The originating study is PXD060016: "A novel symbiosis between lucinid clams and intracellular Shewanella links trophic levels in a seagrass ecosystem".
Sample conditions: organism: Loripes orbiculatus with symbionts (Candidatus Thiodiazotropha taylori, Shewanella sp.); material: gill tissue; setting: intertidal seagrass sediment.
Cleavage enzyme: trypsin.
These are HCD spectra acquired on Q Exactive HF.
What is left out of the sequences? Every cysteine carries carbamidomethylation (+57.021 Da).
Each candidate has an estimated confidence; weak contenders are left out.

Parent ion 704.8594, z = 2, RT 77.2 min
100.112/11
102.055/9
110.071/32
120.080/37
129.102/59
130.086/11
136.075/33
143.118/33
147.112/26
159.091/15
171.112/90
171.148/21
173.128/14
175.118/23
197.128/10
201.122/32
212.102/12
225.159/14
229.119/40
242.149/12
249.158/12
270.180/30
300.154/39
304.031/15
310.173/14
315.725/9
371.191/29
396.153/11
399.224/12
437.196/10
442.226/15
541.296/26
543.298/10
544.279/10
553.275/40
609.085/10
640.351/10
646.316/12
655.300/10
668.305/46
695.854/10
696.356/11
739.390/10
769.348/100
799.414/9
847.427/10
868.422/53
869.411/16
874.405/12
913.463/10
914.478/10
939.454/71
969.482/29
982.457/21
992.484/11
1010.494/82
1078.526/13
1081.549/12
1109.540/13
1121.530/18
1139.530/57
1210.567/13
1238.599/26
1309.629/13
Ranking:
#1 VAVEAAVTDGWYK (confidence 99%)
Modifications: none
Intensity explained: 71%
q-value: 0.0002
Order taken from the database: none
Fragment assignments:
ion	m/z
y(1)	147.112
y(2)	310.173
y(4)	553.275
y(5)	668.305
y(6)	769.348
y(7)	868.422
y(8)	939.454
y(9)	1010.494
y(10)	1139.530
y(11)	1238.599
y(12)	1309.629
b(2)	171.112
b(3)	270.180
b(4)	399.224
b(6)	541.296
b(10)	913.463
y(1)-H2O	129.102
y(1)-NH3	130.086
y(9)-H2O	992.484
y(10)-H2O	1121.530
y(12)-H2O 2+	646.316
a(2)	143.118
prec-H2O 2+	695.854
internal VT-CO	173.128
internal VT	201.122
internal VE	229.119
internal AAV	242.149
internal AVE	300.154
internal AVEA	371.191
E immonium	102.055
Y immonium	136.075
W immonium	159.091
prec-H2O 2+ isotope	696.356